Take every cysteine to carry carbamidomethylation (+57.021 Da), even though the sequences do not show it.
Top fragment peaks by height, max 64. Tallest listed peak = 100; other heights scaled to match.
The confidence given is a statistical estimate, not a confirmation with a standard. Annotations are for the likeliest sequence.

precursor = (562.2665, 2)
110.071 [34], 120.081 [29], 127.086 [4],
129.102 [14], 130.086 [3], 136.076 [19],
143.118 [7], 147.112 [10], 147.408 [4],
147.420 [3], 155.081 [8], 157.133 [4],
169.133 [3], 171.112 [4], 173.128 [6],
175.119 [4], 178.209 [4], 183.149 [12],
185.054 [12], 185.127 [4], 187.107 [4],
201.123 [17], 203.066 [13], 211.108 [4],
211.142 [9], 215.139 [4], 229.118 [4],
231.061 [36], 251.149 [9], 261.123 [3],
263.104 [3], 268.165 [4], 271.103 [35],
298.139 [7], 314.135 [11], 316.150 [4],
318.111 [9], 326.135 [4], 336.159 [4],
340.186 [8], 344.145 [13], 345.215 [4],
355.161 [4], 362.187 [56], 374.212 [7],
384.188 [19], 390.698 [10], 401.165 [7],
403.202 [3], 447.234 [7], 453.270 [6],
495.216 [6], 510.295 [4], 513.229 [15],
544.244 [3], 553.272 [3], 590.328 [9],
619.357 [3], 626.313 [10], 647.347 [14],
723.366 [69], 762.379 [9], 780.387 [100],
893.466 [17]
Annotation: y2 = 271.103, y3 = 384.188, y4 = 513.229, y5 = 626.313, y6 = 723.366, y6++ = 362.187, y7 = 780.387, y7++ = 390.698, y8 = 893.466, b2 = 231.061, b3 = 344.145, b4 = 401.165, y4-H2O = 495.216, y7-H2O = 762.379, b3-H2O = 326.135, a2 = 203.066, a3 = 316.150, internal-GP-CO = 127.086, internal-LG-CO = 143.118, internal-GP = 155.081, internal-LG = 171.112, internal-PL-CO = 183.149, internal-DL-CO = 201.123, internal-PL = 211.142, internal-DL = 229.118, internal-LH = 251.149, internal-LGP = 268.165, internal-PLE = 340.186, internal-PLEL = 453.270, internal-PLELH = 590.328, immonium H = 110.071
Plausible peptides: {"DDLGPLELHD": "firm, 99%"}
Modified residues: none
Formula: C48H74N12O19
Explained intensity: 72%
Backbone bonds with an ion: 7 of 9
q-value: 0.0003
Residues the ladder does not order: H9-D10

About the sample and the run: Sample conditions: run type: standard; material: synthetic tryptic peptide pool. These are HCD spectra acquired on Orbitrap Fusion ETD. These are synthetic peptides, not a digest.